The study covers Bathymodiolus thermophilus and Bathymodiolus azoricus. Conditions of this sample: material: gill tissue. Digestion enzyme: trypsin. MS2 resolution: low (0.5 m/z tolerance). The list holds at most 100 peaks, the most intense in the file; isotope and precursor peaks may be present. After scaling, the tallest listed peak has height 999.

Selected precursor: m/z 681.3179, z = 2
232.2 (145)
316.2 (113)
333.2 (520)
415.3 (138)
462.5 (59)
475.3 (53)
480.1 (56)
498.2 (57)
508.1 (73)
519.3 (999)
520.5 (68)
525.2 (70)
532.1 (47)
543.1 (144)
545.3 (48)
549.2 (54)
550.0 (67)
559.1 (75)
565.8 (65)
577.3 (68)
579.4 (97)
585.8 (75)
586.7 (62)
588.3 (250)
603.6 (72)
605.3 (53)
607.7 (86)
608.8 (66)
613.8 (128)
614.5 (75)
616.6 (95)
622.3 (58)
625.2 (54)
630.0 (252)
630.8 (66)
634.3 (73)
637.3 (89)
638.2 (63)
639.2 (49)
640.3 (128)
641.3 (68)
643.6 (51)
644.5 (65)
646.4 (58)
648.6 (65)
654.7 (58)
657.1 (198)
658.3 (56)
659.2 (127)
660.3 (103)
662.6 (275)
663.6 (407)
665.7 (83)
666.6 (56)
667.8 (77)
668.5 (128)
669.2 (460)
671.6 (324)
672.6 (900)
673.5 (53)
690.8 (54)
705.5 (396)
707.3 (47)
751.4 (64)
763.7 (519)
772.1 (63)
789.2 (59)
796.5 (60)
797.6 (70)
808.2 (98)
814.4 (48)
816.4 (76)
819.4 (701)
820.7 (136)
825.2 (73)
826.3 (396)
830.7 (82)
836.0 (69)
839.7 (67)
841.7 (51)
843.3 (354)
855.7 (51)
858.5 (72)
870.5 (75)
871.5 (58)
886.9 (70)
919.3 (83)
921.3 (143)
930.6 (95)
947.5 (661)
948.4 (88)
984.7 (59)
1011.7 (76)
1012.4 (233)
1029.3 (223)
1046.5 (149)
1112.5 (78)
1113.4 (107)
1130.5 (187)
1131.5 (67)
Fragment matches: 232.2: y2 | 333.2: y3 | 519.3: y4 | 705.5: y5 | 819.4: y6 | 947.5: y7 | 1046.5: y8 | 588.3: y9++ | 316.2: b3 | 415.3: b4 | 543.1: b5 | 657.1: b6 | 843.3: b7 | 1029.3: b8 | 1130.5: b9 | 525.2: b5-H2O | 640.3: b6-NH3 | 826.3: b7-NH3 | 1012.4: b8-NH3 | 1112.5: b9-H2O | 1113.4: b9-NH3 | 672.6: precursor-H2O++ | 520.5: y4 isotope | 641.3: b6-NH3 isotope | 658.3: b6 isotope | 948.4: y7 isotope | 1131.5: b9 isotope
Peptide: GEEVQNWWTGR - high
Chemical formula: C60H84N18O19
Calculated monoisotopic mass: 1360.6160 Da
Precursor error: +3.8 ppm
Share of listed intensity explained: 51%
Backbone bonds with an ion: 8 of 10
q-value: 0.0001
Observed mass: 1360.621 Da
Order taken from the database: G1-E2, G10-R11